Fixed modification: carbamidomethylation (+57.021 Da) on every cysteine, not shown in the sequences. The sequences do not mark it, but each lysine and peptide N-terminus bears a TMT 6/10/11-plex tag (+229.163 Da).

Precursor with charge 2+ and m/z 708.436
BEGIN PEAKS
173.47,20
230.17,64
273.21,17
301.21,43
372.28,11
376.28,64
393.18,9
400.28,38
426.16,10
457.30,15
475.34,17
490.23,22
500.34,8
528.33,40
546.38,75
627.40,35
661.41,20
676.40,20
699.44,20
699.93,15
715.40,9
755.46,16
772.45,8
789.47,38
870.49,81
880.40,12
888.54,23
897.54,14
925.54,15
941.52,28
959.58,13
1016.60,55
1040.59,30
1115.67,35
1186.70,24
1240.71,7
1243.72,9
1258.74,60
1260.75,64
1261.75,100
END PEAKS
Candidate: AVGAVQDAVK, high, 99%
PTMs: only the fixed ones
Intensity explained: 66%
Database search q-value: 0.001
Protein's organism: Chlamydomonas reinhardtii
Precursor neutral mass: 1414.857 Da
Assignments:
tag ion	230.17
a1	273.21
b1	301.21
a2	372.28
y1	376.28
b2	400.28
b3	457.30
y2	475.34
a4	500.34
b4	528.33
y3	546.38
b5	627.40
y4	661.41
p-H2O^2	699.44
b6	755.46
y5-NH3	772.45
y5	789.47
b7	870.49
y6	888.54
b8	941.52
y7	959.58
y8	1016.60
b9	1040.59
y9	1115.67

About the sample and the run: The sample material stems from Chlamydomonas reinhardtii. Sample conditions: material: extracellular vesicles from culture medium. Protein cleavage by trypsin. Data were collected with HCD fragmentation on Orbitrap Fusion.